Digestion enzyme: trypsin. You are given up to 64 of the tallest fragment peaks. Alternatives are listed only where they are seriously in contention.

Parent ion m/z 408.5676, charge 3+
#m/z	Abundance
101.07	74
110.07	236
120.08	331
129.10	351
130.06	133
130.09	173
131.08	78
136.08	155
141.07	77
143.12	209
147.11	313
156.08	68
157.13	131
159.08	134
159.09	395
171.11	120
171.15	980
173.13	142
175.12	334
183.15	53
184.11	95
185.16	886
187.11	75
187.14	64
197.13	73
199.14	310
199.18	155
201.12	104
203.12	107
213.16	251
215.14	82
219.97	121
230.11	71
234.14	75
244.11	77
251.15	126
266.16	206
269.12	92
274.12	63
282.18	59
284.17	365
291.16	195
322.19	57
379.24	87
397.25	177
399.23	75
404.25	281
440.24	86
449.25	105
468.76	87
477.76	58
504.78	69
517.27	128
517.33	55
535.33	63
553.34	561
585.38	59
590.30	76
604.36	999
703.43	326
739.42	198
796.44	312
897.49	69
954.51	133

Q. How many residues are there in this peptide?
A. 12 residues.

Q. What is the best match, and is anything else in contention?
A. VVAGTGWGVLHK (confidence 99%)

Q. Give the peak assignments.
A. 147.11 y1 +K | 284.17 y2 +H | 397.25 y3 +L | 553.34 y5 +GV | 739.42 y6 +W | 796.44 y7 +G | 897.49 y8 +T | 449.25 y8++ | 954.51 y9 +G | 477.76 y9++ | 199.14 b2 +VV | 129.10 y1-H2O | 130.09 y1-NH3 | 266.16 y2-H2O | 379.24 y3-H2O | 440.24 y8-H2O++ | 468.76 y9-H2O++ | 171.15 a2 | 230.11 int(AGT) | 110.07 imm(H) | 159.09 imm(W)